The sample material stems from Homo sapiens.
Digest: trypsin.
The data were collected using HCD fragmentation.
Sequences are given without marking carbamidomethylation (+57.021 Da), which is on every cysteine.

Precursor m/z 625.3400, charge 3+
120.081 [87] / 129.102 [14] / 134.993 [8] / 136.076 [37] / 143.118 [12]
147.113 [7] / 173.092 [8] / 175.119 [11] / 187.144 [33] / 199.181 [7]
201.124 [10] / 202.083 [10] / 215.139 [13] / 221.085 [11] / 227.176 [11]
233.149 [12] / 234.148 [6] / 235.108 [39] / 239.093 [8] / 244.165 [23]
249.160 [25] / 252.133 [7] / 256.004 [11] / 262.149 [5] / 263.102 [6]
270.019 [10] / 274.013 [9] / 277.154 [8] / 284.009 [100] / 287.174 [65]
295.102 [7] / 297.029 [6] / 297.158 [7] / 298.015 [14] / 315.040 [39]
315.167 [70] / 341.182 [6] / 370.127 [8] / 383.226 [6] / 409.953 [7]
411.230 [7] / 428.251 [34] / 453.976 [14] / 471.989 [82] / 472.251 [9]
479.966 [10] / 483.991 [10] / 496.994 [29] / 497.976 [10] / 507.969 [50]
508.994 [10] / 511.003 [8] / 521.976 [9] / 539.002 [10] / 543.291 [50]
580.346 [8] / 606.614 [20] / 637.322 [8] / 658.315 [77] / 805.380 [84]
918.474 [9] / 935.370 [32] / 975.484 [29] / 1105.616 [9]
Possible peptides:
1) NSLLIGLSTGLFDANNPK (secure)
Elemental formula: C83H136N22O27; Explained intensity: 48%; Organism: Homo sapiens; Precursor neutral mass: 1872.998 Da
Annotated peaks: 147.11 -> y1, 244.17 -> y2, 472.25 -> y4, 543.29 -> y5, 658.32 -> y6, 805.38 -> y7, 918.47 -> y8, 975.48 -> y9, 202.08 -> b2, 315.17 -> b3, 428.25 -> b4, 129.10 -> y1-18, 341.18 -> y3-17, 297.16 -> b3-18, 411.23 -> b4-17, 580.35 -> b6-18, 287.17 -> a3, 199.18 -> internal-LL-28, 201.12 -> internal-SL, 227.18 -> internal-LL, 235.11 -> internal-FD-28, 263.10 -> internal-FD, 120.08 -> Imm-F